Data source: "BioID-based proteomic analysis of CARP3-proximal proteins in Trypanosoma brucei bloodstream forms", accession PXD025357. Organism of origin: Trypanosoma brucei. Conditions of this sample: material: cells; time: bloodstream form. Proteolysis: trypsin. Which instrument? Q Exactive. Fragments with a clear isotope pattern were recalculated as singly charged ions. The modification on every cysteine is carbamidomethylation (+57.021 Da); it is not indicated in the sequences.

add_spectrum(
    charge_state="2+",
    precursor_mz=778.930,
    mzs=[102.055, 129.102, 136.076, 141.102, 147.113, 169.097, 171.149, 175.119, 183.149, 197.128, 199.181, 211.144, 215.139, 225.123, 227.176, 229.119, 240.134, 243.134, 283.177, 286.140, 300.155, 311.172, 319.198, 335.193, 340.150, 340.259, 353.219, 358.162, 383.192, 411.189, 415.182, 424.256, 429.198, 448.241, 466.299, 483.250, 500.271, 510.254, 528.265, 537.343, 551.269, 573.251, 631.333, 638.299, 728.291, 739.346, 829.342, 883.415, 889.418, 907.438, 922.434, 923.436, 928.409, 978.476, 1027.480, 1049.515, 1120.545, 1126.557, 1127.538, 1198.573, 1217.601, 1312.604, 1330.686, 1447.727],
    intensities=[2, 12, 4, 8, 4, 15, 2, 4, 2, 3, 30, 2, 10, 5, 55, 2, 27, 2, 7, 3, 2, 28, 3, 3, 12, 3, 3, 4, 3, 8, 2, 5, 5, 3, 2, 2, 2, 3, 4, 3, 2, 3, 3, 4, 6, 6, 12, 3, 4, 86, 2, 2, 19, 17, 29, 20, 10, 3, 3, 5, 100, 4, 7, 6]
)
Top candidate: IIIPAAAPATSTDSTK
ID confidence: near certain
Elemental formula: C68H117N17O24
Matched intensity: 69%
Backbone bonds with an ion: 11 of 15
Protein match: 65 kDa invariant surface glycoprotein (10C8.460, Q587F0)
Residues: 324-339
Species: Trypanosoma brucei
Neutral mass: 1555.845 Da
Ions assigned: y1-H2O 129.102, internal PA-CO 141.102, y1 147.113, internal PA 169.097, internal IP-CO 183.149, a2 199.181, internal IP 211.144, b2 227.176, internal PAA 240.134, internal PAAA 311.172, y3 335.193, b3 340.259, internal IPAA 353.219, y5 551.269, internal PATSTD 573.251, y6 638.299, y7 739.346, y9-H2O 889.418, y9 907.438, y10 978.476, y11 1049.515, y12 1120.545, y13 1217.601, y14 1330.686